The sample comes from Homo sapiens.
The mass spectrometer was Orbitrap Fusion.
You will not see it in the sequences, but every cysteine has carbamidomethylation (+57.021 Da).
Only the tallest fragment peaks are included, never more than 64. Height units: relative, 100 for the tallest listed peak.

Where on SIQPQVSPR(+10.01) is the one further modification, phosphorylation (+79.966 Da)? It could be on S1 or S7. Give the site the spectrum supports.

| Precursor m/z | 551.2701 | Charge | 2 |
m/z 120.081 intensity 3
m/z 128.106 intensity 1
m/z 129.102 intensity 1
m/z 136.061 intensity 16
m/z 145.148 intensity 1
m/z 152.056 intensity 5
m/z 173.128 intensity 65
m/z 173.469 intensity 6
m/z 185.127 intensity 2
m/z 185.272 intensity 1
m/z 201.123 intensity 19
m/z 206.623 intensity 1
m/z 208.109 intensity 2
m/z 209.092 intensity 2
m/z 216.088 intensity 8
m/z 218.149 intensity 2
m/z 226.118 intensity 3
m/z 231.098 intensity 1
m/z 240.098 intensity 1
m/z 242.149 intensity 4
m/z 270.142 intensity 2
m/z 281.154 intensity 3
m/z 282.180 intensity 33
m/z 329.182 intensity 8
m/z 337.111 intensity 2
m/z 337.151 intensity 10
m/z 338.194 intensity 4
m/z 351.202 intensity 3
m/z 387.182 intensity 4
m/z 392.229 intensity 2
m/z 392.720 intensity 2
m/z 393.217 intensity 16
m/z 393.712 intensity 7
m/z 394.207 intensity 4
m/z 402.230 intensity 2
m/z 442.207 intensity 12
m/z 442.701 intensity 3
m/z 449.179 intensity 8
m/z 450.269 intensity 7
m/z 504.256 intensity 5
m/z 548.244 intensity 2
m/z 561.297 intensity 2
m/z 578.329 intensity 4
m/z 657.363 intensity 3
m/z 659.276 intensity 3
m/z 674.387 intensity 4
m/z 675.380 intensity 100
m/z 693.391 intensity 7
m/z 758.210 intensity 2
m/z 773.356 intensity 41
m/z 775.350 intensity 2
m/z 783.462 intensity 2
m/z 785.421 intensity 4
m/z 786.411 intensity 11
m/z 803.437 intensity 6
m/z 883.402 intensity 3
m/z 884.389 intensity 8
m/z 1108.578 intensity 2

The answer is S7, corresponding to SIQPQVS(+79.97)PR(+10.01). There is a fit between b2 at 201.123, y3 at 449.179 and y6 at 773.356 and S7, and none between b2 at 201.123, y3 at 449.179 and y6 at 773.356 and S1.

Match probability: 0.99
Ions assigned:
ion	m/z
a2	173.128
y1	185.127
b2	201.123
int. QP	226.118
int. IQ	242.149
y2	282.180
b3	329.182
y6-98^2+	338.194
y3-98	351.202
y6^2+	387.182
y7-18^2+	442.207
y7-17^2+	442.701
y3	449.179
y4-98	450.269
y4	548.244
y5-98	578.329
y5-17	659.276
y6-98	675.380
y6	773.356
y7-98	803.437
y7-18	883.402
y7-17	884.389